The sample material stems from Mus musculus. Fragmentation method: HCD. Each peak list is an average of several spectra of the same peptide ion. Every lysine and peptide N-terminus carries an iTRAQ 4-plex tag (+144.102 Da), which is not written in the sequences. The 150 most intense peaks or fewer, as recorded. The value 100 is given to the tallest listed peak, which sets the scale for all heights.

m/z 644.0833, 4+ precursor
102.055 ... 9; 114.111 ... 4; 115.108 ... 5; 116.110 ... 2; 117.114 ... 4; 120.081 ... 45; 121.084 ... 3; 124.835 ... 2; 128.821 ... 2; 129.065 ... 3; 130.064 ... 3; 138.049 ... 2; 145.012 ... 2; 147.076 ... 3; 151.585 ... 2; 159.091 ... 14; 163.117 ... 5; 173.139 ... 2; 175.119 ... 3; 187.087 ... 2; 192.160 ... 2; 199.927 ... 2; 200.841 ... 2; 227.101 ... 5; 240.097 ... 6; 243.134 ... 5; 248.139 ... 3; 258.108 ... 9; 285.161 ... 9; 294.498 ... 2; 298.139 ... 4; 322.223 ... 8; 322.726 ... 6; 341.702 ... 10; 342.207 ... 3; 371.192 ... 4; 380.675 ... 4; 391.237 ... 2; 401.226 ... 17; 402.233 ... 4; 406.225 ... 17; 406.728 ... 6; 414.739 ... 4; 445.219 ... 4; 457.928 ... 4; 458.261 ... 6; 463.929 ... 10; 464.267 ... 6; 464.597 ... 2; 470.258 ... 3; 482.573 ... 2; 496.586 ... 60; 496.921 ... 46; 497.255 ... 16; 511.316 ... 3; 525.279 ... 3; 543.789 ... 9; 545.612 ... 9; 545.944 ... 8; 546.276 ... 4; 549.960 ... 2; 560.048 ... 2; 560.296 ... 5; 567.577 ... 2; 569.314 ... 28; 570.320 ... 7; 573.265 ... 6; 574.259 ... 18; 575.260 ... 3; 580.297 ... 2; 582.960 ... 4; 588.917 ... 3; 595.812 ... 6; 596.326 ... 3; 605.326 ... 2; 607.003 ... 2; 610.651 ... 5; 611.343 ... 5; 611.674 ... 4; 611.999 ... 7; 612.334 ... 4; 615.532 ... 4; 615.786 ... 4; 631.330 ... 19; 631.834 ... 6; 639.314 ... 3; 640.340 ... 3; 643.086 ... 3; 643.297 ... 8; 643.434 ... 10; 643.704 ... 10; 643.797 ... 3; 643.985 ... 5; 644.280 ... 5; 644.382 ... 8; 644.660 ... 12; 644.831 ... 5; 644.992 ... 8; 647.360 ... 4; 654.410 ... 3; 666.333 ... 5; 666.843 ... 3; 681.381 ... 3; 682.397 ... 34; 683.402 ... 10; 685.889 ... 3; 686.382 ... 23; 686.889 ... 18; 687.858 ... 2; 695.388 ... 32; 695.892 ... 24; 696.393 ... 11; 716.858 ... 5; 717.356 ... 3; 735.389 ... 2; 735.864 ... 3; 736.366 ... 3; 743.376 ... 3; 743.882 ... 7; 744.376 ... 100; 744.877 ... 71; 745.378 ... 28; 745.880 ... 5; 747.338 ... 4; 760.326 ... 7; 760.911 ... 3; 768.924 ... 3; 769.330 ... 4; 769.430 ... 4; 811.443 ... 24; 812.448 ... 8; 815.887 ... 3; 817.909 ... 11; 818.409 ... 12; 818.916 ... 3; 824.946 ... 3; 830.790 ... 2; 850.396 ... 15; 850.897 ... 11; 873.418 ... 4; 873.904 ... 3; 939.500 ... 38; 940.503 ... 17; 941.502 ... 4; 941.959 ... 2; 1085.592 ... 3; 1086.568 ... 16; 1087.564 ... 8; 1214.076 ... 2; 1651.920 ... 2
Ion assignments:
y1 175.119
y4^2+ 322.223
y8^2+ 560.296
y9^2+ 595.812
y10^2+ 631.330
y12^2+ 744.376
y12^3+ 496.586
y13^2+ 817.909
y13^3+ 545.612
b2 401.226
b4 569.314
b5 682.397
b6 811.443
b7 939.500
b8 1086.568
y12-H3PO4^2+ 695.388
y12-NH3^2+ 735.864
y13-H3PO4^2+ 768.924
y14-NH3^2+ 873.418
a5 654.410
internal-PE 227.101
internal-EQ-H2O 240.097
internal-LE 243.134
internal-EQ 258.108
internal-PEA 298.139
internal-LEQ 371.192
imm. E 102.055
imm. F 120.081
reporter 114.111
reporter 115.108
reporter 116.110
reporter 117.114
imm. F 13C 121.084
y4^2+ 13C 322.726
b2 13C 402.233
y12^3+ 13C 496.921
y12^3+ 13C2 497.255
y13^3+ 13C 545.944
y13^3+ 13C2 546.276
b4 13C 570.320
y10^2+ 13C 631.834
b5 13C 683.402
y12-H3PO4^2+ 13C 695.892
y12-H3PO4^2+ 13C2 696.393
y12-NH3^2+ 13C 736.366
y12^2+ 13C 744.877
y12^2+ 13C2 745.378
y12^2+ 13C3 745.880
y13-H3PO4^2+ 13C 769.430
b6 13C 812.448
y13^2+ 13C 818.409
y13^2+ 13C2 818.916
b7 13C 940.503
b7 13C2 941.502
b8 13C 1087.564
Best match: QQPALEQFPEAAAHST[Phospho]PVKR
ID confidence: 0.55
Next best: QQPALEQFPEAAAHS[Phospho]TPVKR, probability 0.45
Positional isomers that this scan does not fully resolve.
From protein: Band 4.1-like protein 3 (Epb41l3, Q9WV92) | Residues: 49-68 | Protein's organism: Mus musculus